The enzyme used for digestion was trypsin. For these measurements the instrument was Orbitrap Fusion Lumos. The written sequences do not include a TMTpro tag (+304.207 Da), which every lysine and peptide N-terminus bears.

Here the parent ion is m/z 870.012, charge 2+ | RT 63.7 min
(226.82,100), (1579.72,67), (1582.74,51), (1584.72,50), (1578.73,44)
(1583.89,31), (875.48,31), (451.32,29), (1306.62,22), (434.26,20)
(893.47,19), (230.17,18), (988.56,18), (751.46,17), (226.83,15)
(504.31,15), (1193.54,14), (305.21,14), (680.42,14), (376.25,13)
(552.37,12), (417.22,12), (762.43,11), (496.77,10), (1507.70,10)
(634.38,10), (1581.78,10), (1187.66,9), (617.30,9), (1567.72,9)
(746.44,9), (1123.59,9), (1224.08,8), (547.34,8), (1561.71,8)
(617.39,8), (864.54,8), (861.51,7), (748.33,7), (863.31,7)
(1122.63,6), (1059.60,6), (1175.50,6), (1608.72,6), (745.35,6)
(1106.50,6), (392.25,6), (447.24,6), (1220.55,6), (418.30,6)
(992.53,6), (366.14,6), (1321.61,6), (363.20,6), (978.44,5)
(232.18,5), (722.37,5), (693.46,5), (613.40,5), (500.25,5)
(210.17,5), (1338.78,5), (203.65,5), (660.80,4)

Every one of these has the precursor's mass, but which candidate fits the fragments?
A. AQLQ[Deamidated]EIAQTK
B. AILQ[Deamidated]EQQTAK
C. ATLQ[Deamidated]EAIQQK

Best fit: A
For the b and y ions, the match counts are 14 for A, 4 for B and 2 for C.

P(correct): 0.99
Fragment assignments: b5 at 875.48 | y1 at 451.32 | b6 at 988.56 | y4 at 751.46 | b2 at 504.31 | tag ion at 305.21 | y3 at 680.42 | b1 at 376.25 | y2 at 552.37 | b8 at 1187.66 | b4 at 746.44 | b3 at 617.39 | y5 at 864.54 | precursor-17^2+ at 861.51 | y7 at 1122.63 | b7 at 1059.60